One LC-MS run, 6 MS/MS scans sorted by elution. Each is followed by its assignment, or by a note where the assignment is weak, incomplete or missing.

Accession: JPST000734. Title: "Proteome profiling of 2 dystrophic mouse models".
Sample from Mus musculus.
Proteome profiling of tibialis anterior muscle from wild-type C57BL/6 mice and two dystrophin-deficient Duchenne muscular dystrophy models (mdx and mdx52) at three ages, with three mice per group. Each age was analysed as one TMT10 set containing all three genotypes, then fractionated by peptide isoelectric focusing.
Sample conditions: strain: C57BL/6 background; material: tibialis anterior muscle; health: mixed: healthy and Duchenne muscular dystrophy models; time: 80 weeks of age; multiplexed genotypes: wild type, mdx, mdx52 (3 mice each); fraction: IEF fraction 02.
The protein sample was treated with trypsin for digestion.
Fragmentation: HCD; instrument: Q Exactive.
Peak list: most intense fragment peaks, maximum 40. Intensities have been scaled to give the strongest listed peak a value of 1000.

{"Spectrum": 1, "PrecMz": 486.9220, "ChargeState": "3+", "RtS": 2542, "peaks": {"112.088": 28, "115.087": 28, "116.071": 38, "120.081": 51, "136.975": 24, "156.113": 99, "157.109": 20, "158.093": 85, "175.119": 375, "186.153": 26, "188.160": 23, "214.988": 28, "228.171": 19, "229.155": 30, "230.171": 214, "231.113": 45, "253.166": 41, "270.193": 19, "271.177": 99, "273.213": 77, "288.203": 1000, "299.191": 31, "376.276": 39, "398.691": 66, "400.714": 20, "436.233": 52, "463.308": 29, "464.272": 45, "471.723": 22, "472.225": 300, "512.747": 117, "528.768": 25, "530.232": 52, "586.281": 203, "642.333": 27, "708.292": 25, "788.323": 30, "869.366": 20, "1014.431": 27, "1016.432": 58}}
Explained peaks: 175.119 y1+, 288.203 y2+, 512.747 b5++, 586.281 b6++, 157.109 y1-H2O+, 158.093 y1-NH3+, 270.193 y2-H2O+, 271.177 y2-NH3+, 112.088 immonium R-NH3, 120.081 immonium F, 230.171 intact tag
Best candidate: [+229.1629]-EREWRFLR plus a calcium ion in place of two protons (+37.947 Da), site not determined
Confidence in the match: 0.30
Alternative assignments: [+229.1629]-ADPDRGSQDLR, probability 0.15
More than one sequence is compatible with the scan.

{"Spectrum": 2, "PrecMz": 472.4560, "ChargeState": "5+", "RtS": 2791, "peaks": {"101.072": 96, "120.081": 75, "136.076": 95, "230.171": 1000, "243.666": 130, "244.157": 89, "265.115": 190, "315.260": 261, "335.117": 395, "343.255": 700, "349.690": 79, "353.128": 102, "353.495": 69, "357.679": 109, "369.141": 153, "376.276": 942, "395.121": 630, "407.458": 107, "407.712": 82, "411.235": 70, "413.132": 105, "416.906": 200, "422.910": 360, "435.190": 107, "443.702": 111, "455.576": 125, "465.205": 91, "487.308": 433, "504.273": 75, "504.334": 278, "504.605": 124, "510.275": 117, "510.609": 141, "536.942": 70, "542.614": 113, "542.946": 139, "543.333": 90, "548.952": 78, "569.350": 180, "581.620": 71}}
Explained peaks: 376.276 y1+, 504.334 y2+, 343.255 b1+, 569.350 b3+, 487.308 y2-NH3+, 244.157 y2-NH3++, 315.260 a1+, 101.072 immonium Q, 120.081 immonium F, 230.171 intact tag
Best candidate: [+229.1629]-IPEGEK[+229.1629]VDFDDIQK[+229.1629] and a calcium ion in place of two protons (+37.947 Da), position not fixed by the fragments
Confidence in the match: 0.40

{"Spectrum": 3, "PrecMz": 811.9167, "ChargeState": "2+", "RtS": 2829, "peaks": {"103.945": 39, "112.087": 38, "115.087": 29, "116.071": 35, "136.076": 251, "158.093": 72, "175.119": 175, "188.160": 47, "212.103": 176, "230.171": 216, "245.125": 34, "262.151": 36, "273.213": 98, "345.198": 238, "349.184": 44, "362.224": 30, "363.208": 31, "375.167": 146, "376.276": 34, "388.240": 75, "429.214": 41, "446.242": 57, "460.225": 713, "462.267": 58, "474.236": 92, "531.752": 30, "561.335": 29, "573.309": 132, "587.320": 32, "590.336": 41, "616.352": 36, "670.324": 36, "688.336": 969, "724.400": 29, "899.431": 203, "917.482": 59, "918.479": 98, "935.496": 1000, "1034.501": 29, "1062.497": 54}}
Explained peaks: 175.119 y1+, 262.151 y2+, 349.184 y3+, 462.267 y4+, 561.335 y5+, 724.400 y6+, 935.496 y8+, 345.198 b1+, 460.225 b2+, 573.309 b3+, 688.336 b4+, 899.431 b6+, 1062.497 b7+, 158.093 y1-NH3+, 245.125 y2-NH3+, 917.482 y8-H2O+, 670.324 b4-H2O+, 1034.501 a7+, 212.103 PN internal, 375.167 PNY internal, 474.236 PNYV internal, 587.320 PNYVL internal, 112.087 immonium R-NH3, 136.076 immonium Y, 230.171 intact tag
Best candidate: [+229.1629]-DDLDPNYVLSSR
Confidence in the match: 0.99
Residues whose order the peaks leave open: P5-N6

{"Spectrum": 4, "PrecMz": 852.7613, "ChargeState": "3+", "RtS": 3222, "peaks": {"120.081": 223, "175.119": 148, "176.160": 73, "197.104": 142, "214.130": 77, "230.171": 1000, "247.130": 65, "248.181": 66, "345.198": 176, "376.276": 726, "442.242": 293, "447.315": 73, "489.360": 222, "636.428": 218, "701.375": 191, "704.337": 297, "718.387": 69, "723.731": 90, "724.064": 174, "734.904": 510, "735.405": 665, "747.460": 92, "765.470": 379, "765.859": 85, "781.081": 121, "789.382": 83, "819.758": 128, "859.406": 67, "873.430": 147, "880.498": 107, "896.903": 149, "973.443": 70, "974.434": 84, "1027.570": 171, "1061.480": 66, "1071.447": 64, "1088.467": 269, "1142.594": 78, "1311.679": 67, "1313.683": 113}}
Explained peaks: 376.276 y1+, 489.360 y2+, 636.428 y3+, 765.470 y4+, 880.498 y5+, 1027.570 y6+, 1142.594 y7+, 734.904 y10++, 345.198 b1+, 859.406 b5+, 973.443 b6+, 1088.467 b7+, 747.460 y4-H2O+, 1071.447 b7-NH3+, 214.130 GR internal, 442.242 DGRI internal, 120.081 immonium F, 230.171 intact tag, 735.405 y10++ isotope
Best candidate: [+229.1629]-DGDK[+100.0160]NNDGRIDFDEFLK[+229.1629]
Confidence in the match: 0.90
Residues whose order the peaks leave open: G2-N5, G8-I10

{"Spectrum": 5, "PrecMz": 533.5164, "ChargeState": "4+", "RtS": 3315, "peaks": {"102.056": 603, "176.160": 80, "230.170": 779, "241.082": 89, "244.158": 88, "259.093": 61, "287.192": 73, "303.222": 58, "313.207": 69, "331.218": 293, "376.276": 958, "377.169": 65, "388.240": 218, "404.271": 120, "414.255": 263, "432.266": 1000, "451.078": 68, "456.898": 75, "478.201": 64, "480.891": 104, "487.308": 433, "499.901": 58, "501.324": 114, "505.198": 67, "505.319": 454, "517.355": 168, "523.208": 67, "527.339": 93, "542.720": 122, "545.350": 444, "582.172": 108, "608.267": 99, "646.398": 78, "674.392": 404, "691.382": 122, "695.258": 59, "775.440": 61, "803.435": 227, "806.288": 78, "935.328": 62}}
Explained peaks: 376.276 y1+, 505.319 y2+, 691.382 y4+, 608.267 y8++, 331.218 b1+, 432.266 b2+, 545.350 b3+, 674.392 b4+, 803.435 b5+, 487.308 y2-H2O+, 244.158 y2-H2O++, 478.201 y6-H2O++, 542.720 y7-H2O++, 414.255 b2-H2O+, 527.339 b3-H2O+, 303.222 a1+, 404.271 a2+, 517.355 a3+, 646.398 a4+, 775.440 a5+, 241.082 EE-H2O internal, 259.093 EE internal, 523.208 LLEE[+37.9469] internal, 102.056 immonium E, 230.170 intact tag
Best candidate: [+229.1629]-TTLEELLEEDGEEK[+229.1629], carrying a calcium ion in place of two protons (+37.947 Da) at an undetermined site
Confidence in the match: 0.90

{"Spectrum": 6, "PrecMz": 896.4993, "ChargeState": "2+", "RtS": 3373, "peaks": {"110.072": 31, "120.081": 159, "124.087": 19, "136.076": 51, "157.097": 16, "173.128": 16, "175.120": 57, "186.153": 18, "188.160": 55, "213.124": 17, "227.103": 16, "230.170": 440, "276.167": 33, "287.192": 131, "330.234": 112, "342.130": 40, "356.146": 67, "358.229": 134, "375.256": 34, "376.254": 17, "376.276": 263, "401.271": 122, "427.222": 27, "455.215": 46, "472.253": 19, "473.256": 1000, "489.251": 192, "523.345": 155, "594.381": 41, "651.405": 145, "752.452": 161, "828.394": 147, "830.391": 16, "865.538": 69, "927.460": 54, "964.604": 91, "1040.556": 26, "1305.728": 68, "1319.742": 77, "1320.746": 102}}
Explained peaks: 376.276 y1+, 523.345 y2+, 594.381 y3+, 651.405 y4+, 752.452 y5+, 865.538 y6+, 964.604 y7+, 1319.742 y10+, 287.192 b1+, 358.229 b2+, 473.256 b3+, 828.394 b6+, 927.460 b7+, 1040.556 b8+, 330.234 a2+, 356.146 DPE[+14.0157] internal, 455.215 PE[+14.0157]DV internal, 120.081 immonium F, 230.170 intact tag, 1320.746 y10+ isotope
Best candidate: [+229.1629]-GADPE[+14.0157]DVITGAFK[+229.1629]
Confidence in the match: 0.70
Alternative assignments: [+229.1629]-GADPED[+14.0157]VITGAFK[+229.1629], probability 0.15
The peaks do not settle the modification site.